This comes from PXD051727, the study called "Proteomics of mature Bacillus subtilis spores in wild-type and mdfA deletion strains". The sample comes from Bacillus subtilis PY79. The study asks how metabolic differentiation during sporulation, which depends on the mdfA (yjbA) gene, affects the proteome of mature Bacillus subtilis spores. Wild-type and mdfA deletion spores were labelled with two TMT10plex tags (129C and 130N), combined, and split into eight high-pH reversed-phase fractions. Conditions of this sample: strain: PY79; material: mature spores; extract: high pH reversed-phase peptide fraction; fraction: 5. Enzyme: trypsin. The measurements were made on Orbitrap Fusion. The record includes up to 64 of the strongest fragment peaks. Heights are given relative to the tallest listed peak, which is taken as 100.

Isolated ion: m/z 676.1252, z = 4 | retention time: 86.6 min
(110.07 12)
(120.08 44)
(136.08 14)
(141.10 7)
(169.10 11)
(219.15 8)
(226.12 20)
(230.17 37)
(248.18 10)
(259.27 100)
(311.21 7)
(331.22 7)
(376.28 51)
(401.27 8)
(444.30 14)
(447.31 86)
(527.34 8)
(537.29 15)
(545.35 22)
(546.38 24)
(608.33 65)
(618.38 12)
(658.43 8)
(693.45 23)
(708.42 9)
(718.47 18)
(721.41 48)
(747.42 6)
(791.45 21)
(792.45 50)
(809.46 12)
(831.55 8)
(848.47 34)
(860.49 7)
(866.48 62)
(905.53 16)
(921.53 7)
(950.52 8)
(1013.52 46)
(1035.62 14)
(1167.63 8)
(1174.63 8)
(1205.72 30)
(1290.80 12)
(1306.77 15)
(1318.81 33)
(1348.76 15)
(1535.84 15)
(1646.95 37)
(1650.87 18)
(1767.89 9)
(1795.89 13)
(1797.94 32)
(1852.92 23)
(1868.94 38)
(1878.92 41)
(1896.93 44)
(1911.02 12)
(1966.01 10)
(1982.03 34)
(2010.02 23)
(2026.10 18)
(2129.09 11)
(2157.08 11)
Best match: (+229.16)-GSYAIALFDNDIRETIFVAK(+229.16)
Probability correct: 90%
Other candidates: n/a
Chemical formula: C119[13C]8H199N27[15N]2O35; Calculated monoisotopic mass: 2700.4892 Da; Precursor mass error: -6.5 ppm; Bonds covered: 10 of 19; Protein: Glutamine--fructose-6-phosphate aminotransferase [isomerizing] (glmS, A0A0D1JFC3); Residues: 154-173
What each peak is:
(110.07 12) unknown
(120.08 44) immonium F
(136.08 14) immonium Y
(141.10 7) unknown
(169.10 11) unknown
(219.15 8) unknown
(226.12 20) unknown
(230.17 37) cleaved tag
(248.18 10) unknown
(259.27 100) unknown
(311.21 7) unknown
(331.22 7) unknown
(376.28 51) y1
(401.27 8) unknown
(444.30 14) unknown
(447.31 86) y2
(527.34 8) unknown
(537.29 15) b3
(545.35 22) unknown
(546.38 24) y3
(608.33 65) b4
(618.38 12) unknown
(658.43 8) unknown
(693.45 23) y4
(708.42 9) unknown
(718.47 18) unknown
(721.41 48) b5
(747.42 6) unknown
(791.45 21) unknown
(792.45 50) b6
(809.46 12) unknown
(831.55 8) unknown
(848.47 34) unknown
(860.49 7) unknown
(866.48 62) unknown
(905.53 16) b7
(921.53 7) unknown
(950.52 8) unknown
(1013.52 46) unknown
(1035.62 14) unknown
(1167.63 8) b9
(1174.63 8) unknown
(1205.72 30) unknown
(1290.80 12) unknown
(1306.77 15) unknown
(1318.81 33) unknown
(1348.76 15) unknown
(1535.84 15) unknown
(1646.95 37) unknown
(1650.87 18) unknown
(1767.89 9) unknown
(1795.89 13) unknown
(1797.94 32) unknown
(1852.92 23) unknown
(1868.94 38) unknown
(1878.92 41) unknown
(1896.93 44) unknown
(1911.02 12) unknown
(1966.01 10) unknown
(1982.03 34) unknown
(2010.02 23) unknown
(2026.10 18) unknown
(2129.09 11) unknown
(2157.08 11) unknown